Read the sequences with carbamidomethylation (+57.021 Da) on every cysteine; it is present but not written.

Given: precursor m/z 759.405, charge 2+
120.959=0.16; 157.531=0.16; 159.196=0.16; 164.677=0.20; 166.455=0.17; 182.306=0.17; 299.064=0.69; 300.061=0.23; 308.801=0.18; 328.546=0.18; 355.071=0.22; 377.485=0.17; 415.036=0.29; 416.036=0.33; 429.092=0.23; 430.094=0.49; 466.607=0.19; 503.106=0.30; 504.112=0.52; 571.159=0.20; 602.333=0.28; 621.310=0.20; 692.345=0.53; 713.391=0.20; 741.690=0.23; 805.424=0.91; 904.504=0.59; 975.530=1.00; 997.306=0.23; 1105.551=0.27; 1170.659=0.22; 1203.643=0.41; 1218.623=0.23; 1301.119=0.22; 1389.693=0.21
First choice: GASVK(+100.02)AVLAELM(+15.99)GR, probability 90%
Mods: succinylation on K5 and oxidation on M12
Formula: C64H112N18O22S
Share of listed intensity explained: 38%
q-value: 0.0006
Protein: Pyruvate dehydrogenase E1 component subunit alpha, mitochondrial (PDA1, P16387)
Protein positions: 148-161
Species: Saccharomyces cerevisiae
Measured neutral mass: 1516.795 Da
Order not fixed by the main ion series: G1-V4, E10-R14
Peak identities:
- y_10++, 602.333
- y_5, 621.310
- y_6, 692.345
- b_7, 713.391
- y_7, 805.424
- y_8, 904.504
- y_9, 975.530
- y_10, 1203.643

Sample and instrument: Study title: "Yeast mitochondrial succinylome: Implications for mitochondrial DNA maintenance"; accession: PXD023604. The sample was obtained from Saccharomyces cerevisiae. Sample conditions: material: mitochondria (mitoplasts); genotype: wild type; extract: anti-succinyllysine enrichment. Protease for the digest: trypsin. The peptide ions were fragmented by HCD; the mass spectrometer was LTQ Orbitrap Elite.